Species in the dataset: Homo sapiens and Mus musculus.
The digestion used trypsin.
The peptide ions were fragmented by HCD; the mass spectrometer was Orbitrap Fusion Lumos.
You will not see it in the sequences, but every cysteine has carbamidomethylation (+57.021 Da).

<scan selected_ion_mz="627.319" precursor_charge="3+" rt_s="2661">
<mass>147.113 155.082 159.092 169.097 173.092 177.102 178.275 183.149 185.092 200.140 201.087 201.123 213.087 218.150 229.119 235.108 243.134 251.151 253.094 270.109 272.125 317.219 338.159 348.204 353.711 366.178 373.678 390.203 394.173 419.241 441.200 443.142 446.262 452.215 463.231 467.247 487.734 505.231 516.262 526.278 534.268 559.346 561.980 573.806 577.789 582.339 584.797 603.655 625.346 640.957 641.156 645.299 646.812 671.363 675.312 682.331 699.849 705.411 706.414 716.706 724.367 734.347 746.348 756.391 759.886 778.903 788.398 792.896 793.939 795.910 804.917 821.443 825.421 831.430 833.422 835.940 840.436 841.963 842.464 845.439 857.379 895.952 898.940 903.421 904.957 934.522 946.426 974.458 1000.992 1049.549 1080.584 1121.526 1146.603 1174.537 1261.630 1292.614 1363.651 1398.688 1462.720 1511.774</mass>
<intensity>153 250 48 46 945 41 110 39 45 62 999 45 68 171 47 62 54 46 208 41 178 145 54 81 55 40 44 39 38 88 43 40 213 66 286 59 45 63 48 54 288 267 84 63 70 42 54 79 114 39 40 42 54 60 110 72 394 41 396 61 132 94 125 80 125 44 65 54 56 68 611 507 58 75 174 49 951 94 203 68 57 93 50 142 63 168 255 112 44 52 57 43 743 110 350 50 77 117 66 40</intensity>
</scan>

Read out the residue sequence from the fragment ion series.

The uncharged mass of the precursor at m/z 627.319 (3+) is 1878.935 Da.

The y ions, taken from the C-terminus, build up from water plus a proton (19.018):
y1 147.113: +128.095 = K
y2 218.150: +71.037 = A
y3 317.219: +99.069 = V
y4 446.262: +129.043 = E
y5 559.346: +113.084 = L/I
y6 706.414: +147.068 = F
y7 821.443: +115.029 = D
y8 934.522: +113.079 = L/I
y9 1049.549: +115.027 = D
y10 1146.603: +97.054 = P
y11 1261.630: +115.027 = D
y12 1398.688: +137.058 = H
y13 1511.774: +113.086 = L/I
Last y ion to whole peptide (MH+): 368.17 = an unresolved gap

Start at 1.007 (a proton) and follow the b series from the N-terminus:
b2 201.087: +200.080 = a mass that would fit A + E
b3 272.125: +71.038 = A
b? 734.347: +462.222 = an unresolved gap
b? 946.426: +212.079 = a mass that would fit D + P
b? 1174.537: +228.111 = a mass that would fit D + L/I, or E + V, or M + P

b 272.125 plus y 1511.774 differs from the neutral mass plus two protons by 97.05 = P

These steps get as far as {200.080}APLHDPDLDFLEVAK, leaving the gaps open. Any L could be I.

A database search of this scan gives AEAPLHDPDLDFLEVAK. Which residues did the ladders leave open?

- AE: calculated 200.080, observed 200.080
Its calculated mass is 1878.936 Da, and the precursor gives 1878.935.

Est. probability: 0.99
Fragment assignments:
147.113	y1 +K
218.150	y2 +A
317.219	y3 +V
446.262	y4 +E
559.346	y5 +L
706.414	y6 +F
353.711	y6++
821.443	y7 +D
934.522	y8 +L
1049.549	y9 +D
1146.603	y10 +P
573.806	y10++
1261.630	y11 +D
1398.688	y12 +H
699.849	y12++
1511.774	y13 +L
756.391	y13++
804.917	y14++ +P
840.436	y15++ +A
904.957	y16++ +E
201.087	b2 +AE
272.125	b3 +A
734.347	b7
946.426	b9 +PD
1174.537	b11 +LD
200.140	y2-H2O
201.123	y2-NH3
795.910	y14-H2O++
831.430	y15-H2O++
895.952	y16-H2O++
173.092	a2
169.097	internal AP
185.092	internal DP-CO
213.087	internal DP
229.119	internal DL
243.134	internal LE
251.151	internal LH
253.094	internal HD
348.204	internal PLH
366.178	internal LHD
390.203	internal FLE
419.241	internal APLH
441.200	internal DPDL
463.231	internal PLHD
505.231	internal DFLE
675.312	internal PLHDPD